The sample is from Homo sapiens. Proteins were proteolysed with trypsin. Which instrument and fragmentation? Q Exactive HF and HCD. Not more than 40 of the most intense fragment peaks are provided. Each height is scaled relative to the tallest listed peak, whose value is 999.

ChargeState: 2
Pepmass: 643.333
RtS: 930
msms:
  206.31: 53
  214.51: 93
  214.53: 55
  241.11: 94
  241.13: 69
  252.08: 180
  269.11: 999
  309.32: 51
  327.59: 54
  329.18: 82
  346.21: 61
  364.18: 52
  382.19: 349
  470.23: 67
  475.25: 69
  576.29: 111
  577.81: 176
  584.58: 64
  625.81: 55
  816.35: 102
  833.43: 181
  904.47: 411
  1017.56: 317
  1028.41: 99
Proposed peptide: MHLAGK[+72.0211]TEQAK
Confidence in the match: 0.70
Observed mass: 1284.651 Da
Fragment assignments: 241.11 -> a2, 269.11 -> b2, 329.18 -> y3-NH3, 346.21 -> y3, 364.18 -> b3-H2O, 382.19 -> b3, 475.25 -> y4, 576.29 -> y5, 577.81 -> y10++, 833.43 -> y7, 904.47 -> y8, 1017.56 -> y9